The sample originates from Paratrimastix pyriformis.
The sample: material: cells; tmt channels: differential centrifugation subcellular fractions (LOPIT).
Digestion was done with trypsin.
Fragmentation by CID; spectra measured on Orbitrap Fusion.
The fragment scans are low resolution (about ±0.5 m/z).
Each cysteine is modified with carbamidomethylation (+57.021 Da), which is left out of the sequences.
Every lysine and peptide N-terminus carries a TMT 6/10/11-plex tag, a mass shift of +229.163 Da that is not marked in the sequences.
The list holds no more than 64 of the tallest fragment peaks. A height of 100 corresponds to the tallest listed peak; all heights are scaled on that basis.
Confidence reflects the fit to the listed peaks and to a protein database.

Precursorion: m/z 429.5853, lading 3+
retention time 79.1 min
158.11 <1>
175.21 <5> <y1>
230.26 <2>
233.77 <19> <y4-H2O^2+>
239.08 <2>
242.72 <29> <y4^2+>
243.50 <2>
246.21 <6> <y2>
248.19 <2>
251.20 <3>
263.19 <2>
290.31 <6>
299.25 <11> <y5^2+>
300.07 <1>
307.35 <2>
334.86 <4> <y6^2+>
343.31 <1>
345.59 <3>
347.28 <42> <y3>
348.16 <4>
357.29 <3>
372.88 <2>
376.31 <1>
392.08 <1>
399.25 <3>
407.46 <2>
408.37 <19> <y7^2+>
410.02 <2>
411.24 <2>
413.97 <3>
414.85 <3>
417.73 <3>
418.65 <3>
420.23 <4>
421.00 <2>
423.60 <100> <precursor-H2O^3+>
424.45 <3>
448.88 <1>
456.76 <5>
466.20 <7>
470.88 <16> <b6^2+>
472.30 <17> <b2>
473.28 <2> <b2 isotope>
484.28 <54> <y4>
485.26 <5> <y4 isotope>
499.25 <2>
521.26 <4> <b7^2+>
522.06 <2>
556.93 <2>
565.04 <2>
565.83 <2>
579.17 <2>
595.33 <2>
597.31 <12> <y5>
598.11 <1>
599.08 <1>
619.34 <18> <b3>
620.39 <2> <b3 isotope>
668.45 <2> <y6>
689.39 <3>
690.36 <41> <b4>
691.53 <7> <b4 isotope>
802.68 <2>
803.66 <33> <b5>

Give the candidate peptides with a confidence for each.
IEFALHTAR
Est. probability: 99%

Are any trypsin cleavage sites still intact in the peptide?
No missed cleavages.